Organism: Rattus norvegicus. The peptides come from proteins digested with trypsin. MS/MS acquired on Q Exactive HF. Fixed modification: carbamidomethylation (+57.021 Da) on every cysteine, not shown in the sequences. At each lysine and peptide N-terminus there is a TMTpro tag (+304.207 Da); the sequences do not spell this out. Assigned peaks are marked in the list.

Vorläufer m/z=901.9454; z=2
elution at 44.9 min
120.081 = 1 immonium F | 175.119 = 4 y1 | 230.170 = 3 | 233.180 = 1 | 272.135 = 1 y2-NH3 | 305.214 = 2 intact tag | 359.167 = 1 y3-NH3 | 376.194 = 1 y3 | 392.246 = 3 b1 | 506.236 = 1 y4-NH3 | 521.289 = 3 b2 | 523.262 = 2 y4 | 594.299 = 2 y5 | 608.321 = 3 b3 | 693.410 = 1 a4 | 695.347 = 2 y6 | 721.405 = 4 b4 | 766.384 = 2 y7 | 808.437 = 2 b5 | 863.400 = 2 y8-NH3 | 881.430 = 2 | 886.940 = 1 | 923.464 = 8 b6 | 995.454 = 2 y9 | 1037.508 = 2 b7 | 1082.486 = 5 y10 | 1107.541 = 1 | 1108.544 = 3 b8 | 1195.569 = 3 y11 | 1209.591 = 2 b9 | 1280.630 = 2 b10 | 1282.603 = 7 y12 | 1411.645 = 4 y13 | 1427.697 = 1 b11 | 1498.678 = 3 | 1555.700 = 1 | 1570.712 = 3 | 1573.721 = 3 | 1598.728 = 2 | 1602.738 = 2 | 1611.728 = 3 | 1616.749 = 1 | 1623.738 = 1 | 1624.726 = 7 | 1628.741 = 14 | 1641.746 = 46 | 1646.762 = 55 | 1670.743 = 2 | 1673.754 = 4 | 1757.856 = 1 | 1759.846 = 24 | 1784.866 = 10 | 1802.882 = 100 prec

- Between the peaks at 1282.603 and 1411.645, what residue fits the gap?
  The gap equals 129.042 and corresponds to glutamate (E), which has a residue mass of 129.043.

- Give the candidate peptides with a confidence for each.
  SESLSDNATAFSNR - 99%

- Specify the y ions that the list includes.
  y1, y3, y4, y5, y6, y7, y9, y10, y11, y12 and y13.

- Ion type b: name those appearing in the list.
  b1, b2, b3, b4, b5, b6, b7, b8, b9, b10 and b11.

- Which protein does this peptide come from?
  Vesicle-associated membrane protein 4 (Vamp4, A0ABK0M2V9), residues 88 to 101.

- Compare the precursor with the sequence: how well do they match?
  Expected m/z 901.9456; deviation -0.3 ppm.